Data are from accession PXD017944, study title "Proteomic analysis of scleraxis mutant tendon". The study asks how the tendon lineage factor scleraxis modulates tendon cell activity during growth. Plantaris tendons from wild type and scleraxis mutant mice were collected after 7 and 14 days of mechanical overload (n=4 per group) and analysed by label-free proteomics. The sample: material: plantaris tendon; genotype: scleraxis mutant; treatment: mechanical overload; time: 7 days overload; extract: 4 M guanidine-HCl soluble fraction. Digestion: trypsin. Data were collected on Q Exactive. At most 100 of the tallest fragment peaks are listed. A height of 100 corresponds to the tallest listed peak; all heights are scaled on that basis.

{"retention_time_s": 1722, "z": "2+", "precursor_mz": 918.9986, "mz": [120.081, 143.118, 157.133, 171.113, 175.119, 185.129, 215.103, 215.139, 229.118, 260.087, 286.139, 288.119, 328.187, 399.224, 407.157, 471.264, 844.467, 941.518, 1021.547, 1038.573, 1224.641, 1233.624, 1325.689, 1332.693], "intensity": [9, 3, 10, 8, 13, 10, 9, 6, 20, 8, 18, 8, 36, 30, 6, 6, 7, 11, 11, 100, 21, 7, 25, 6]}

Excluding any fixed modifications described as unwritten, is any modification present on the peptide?
None.

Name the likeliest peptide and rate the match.
LDVAITGEPPPTATWLR
Match probability: 0.99

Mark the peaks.
1038.573 y9+, 328.187 b3+, 399.224 b4+, 1325.689 y12+, 1224.641 y11+, 229.118 b2+, 286.139 internal-DVA, 175.119 y1+, 1021.547 y9-NH3+, 941.518 y8+, 185.129 internal-AI, 157.133 internal-AI-CO, 215.103 internal-DV, 288.119 internal-TGE, 171.113 internal-VA, 844.467 y7+, 471.264 y8++, 215.139 internal-IT, 143.118 internal-VA-CO

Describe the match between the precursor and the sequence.
Referenced to the computed m/z of 918.9964, the error is +2.4 ppm.

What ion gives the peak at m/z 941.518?
m/z 941.518: y8+, the last 8 residues (PPTATWLR), charge 1+.

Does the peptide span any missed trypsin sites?
No.